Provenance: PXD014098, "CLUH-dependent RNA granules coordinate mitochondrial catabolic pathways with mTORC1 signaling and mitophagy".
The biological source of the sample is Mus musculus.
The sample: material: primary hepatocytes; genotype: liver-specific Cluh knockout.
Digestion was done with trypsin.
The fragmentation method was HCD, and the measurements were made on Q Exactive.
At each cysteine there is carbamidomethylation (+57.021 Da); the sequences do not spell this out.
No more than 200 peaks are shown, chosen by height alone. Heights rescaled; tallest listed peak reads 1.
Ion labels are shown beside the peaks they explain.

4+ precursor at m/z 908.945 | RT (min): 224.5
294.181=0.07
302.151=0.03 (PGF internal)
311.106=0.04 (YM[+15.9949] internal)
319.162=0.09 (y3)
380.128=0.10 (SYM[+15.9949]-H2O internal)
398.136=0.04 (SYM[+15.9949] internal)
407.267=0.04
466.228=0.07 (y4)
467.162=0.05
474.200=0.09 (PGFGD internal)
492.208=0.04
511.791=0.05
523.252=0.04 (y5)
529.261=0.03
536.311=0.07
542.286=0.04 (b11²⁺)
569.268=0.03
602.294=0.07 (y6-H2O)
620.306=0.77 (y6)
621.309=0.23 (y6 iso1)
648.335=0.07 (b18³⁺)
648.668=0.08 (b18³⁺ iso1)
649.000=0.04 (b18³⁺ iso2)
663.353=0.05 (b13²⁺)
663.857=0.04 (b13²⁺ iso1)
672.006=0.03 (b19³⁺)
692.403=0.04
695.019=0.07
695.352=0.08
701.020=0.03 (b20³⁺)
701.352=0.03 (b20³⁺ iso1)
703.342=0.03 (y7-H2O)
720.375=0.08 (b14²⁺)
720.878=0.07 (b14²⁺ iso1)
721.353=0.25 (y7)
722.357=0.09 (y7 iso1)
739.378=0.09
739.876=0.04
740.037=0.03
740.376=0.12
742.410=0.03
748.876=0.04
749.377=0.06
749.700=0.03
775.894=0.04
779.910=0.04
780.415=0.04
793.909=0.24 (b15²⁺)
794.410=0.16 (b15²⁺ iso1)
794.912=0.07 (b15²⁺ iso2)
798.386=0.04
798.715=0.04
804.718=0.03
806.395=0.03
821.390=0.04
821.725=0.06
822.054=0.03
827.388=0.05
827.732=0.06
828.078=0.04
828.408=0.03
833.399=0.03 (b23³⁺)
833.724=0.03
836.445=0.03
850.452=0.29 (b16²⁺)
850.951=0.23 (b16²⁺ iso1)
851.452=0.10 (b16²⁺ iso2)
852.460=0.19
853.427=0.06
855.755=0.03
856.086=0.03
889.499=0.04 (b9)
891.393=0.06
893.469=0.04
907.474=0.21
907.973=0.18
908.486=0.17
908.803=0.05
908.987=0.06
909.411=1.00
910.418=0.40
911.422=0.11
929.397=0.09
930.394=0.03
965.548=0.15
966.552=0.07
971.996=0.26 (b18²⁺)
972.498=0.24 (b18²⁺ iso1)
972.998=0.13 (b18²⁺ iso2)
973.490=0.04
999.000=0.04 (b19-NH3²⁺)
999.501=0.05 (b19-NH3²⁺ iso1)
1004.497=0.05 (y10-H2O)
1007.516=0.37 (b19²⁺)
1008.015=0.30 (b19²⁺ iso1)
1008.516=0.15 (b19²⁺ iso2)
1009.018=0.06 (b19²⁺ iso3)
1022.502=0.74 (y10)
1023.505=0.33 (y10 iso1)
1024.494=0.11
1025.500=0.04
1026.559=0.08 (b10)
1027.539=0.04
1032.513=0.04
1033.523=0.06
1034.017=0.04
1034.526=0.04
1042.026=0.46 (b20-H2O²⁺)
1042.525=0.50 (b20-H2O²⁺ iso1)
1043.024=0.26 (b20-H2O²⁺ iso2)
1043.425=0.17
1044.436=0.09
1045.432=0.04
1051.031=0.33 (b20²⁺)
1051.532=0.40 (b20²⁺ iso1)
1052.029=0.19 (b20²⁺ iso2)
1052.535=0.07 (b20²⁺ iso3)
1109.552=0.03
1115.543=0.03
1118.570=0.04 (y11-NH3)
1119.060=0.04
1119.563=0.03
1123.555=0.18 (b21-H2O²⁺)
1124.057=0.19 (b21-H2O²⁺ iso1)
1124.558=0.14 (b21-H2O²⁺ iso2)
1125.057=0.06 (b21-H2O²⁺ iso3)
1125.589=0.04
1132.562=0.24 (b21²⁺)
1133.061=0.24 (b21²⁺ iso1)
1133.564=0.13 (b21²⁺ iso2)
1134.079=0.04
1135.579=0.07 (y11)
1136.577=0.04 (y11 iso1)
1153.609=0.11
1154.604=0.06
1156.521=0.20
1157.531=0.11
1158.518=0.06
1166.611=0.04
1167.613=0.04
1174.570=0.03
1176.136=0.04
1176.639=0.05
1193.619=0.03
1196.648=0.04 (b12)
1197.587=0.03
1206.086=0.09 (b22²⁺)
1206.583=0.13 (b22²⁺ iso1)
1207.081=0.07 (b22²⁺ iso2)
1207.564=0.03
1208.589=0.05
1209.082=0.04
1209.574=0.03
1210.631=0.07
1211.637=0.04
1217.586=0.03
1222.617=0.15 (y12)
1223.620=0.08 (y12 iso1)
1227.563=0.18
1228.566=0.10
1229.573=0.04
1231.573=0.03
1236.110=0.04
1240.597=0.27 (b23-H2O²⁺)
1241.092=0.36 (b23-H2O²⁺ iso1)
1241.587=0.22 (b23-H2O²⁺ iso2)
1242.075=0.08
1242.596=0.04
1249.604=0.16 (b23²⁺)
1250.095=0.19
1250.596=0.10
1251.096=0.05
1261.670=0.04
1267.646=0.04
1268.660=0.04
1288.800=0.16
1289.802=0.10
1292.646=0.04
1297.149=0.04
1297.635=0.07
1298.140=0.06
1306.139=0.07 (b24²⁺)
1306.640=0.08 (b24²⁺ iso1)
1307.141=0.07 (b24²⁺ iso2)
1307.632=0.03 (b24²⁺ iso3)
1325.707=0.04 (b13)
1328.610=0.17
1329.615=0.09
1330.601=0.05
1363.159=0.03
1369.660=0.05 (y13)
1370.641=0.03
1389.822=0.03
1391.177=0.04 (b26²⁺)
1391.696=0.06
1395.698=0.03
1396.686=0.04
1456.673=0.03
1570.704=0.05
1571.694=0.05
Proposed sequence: ISATGRGVFHGIENFINEASYM[+15.9949]SILGMTPGFGDK [0.99]
Modifications: oxidation on M22; Molecular formula: C161H246N42O50S2; Calculated mass: 3631.7439 Da; Cleavages seen: 21 of 33; Protein's organism: Mus musculus; Order not fixed by the main ion series: I1-F9, N17-E18, L25-G26, G32-K34